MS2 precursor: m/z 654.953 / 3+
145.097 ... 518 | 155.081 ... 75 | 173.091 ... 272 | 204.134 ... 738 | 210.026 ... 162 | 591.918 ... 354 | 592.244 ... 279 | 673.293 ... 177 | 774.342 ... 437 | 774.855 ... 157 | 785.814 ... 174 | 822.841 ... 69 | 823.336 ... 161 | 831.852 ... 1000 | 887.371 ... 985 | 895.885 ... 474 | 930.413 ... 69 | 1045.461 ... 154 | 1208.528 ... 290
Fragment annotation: {"204.134": "y2 +GK", "1045.461": "y8", "1208.528": "y9 +Y", "673.293": "y10 2+ +H", "774.342": "y12 2+ +TT", "831.852": "y13 2+ +D", "895.885": "y14 2+ +Q", "173.091": "b2 +AT", "822.841": "b13 2+", "823.336": "y13-NH3 2+", "887.371": "y14-NH3 2+", "155.081": "b2-H2O", "145.097": "a2"}
Top candidate: ATQDTTHYDYYREDGK (very high)
PTMs: none
Formula: C84H119N23O32
Explained intensity: 82%
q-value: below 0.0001
Source protein: Histidine-specific outer membrane porin D (opdC, Q88PP9)
Residues: 368-383
Protein's organism: Pseudomonas putida
Precursor neutral mass: 1961.837 Da
Stretches of unproven order: A1-T2, D9-E13, G15-K16

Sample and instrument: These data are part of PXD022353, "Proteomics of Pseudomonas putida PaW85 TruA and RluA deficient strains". The sample under study is from Pseudomonas putida KT2440. The sample: strain: PaW85 (KT2440 isogenic); material: whole cells; genotype: wild type; medium: M9 glucose + casamino acids; time: mid-log phase. Peptides were produced with trypsin as the protease. The instrument used was LTQ Orbitrap XL.